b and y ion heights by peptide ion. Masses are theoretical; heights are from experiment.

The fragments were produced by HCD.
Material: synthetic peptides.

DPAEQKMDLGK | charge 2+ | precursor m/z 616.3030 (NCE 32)
[147.113, 99] [y(1)]
[204.134, 198] [y(2)]
[213.087, 146] [b(2)]
[284.124, 156] [b(3)]
[317.218, 242] [y(3)]
[400.684, 4] [b(7)(2+)]
[410.223, 8] [y(7)(2+)]
[413.167, 82] [b(4)]
[432.245, 64] [y(4)]
[458.197, 6] [b(8)(2+)]
[474.745, 21] [y(8)(2+)]
[510.263, 109] [y(9)(2+)]
[514.740, 3] [b(9)(2+)]
[541.225, 44] [b(5)]
[543.250, 4] [b(10)(2+)]
[558.790, 1000] [y(10)(2+)]
[563.286, 104] [y(5)]
[669.320, 14] [b(6)]
[691.381, 107] [y(6)]
[800.361, 93] [b(7)]
[819.439, 109] [y(7)]
[915.388, 65] [b(8)]
[948.482, 151] [y(8)]
[1019.519, 138] [y(9)]
[1028.472, 23] [b(9)]
[1085.493, 12] [b(10)]
[1116.572, 4] [y(10)]

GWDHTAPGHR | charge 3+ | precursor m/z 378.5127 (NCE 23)
[156.593, 32] [y(2)(2+)]
[175.119, 81] [y(1)]
[233.630, 1000] [y(4)(2+)]
[244.108, 216] [b(2)]
[248.601, 4] [b(4)(2+)]
[269.148, 21] [y(5)(2+)]
[312.178, 79] [y(2)]
[319.672, 7] [y(6)(2+)]
[334.643, 123] [b(6)(2+)]
[359.135, 15] [b(3)]
[369.199, 325] [y(3)]
[383.169, 26] [b(7)(2+)]
[388.202, 150] [y(7)(2+)]
[411.680, 6] [b(8)(2+)]
[445.715, 786] [y(8)(2+)]
[466.252, 872] [y(4)]
[496.194, 28] [b(4)]
[537.289, 91] [y(5)]
[538.755, 40] [y(9)(2+)]
[597.242, 53] [b(5)]
[638.337, 129] [y(6)]
[668.279, 297] [b(6)]
[822.353, 8] [b(8)]

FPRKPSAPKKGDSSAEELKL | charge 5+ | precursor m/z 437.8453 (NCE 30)
[132.102, 670] [y(1)]
[187.144, 42] [y(3)(2+)]
[201.118, 66] [b(3)(2+)]
[260.197, 1000] [y(2)]
[313.692, 65] [b(5)(2+)]
[357.208, 75] [b(6)(2+)]
[373.281, 483] [y(3)]
[392.727, 394] [b(7)(2+)]
[401.230, 39] [b(3)]
[437.251, 686] [b(12)(3+)]
[441.253, 81] [b(8)(2+)]
[466.261, 119] [b(13)(3+)]
[495.272, 933] [b(14)(3+)]
[502.324, 538] [y(4)]
[505.301, 71] [b(9)(2+)]
[518.951, 723] [b(15)(3+)]
[529.325, 177] [b(4)]
[561.965, 189] [b(16)(3+)]
[569.348, 51] [b(10)(2+)]
[597.859, 45] [b(11)(2+)]
[604.979, 43] [b(17)(3+)]
[631.366, 317] [y(5)]
[655.372, 193] [b(12)(2+)]
[698.888, 93] [b(13)(2+)]
[701.383, 50] [y(13)(2+)]
[742.404, 129] [b(14)(2+)]
[777.923, 129] [b(15)(2+)]
[784.446, 224] [b(7)]

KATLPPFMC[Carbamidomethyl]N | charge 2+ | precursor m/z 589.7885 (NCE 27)
[133.061, 222] [y(1)]
[200.139, 35] [b(2)]
[293.091, 376] [y(2)]
[301.187, 20] [b(3)]
[304.692, 21] [b(6)(2+)]
[414.271, 599] [b(4)]
[424.132, 109] [y(3)]
[443.746, 23] [b(8)(2+)]
[511.324, 41] [b(5)]
[523.762, 67] [b(9)(2+)]
[668.253, 111] [y(5)]
[755.445, 216] [b(7)]
[765.306, 1000] [y(6)]
[878.390, 17] [y(7)]
[886.486, 329] [b(8)]
[1046.516, 152] [b(9)]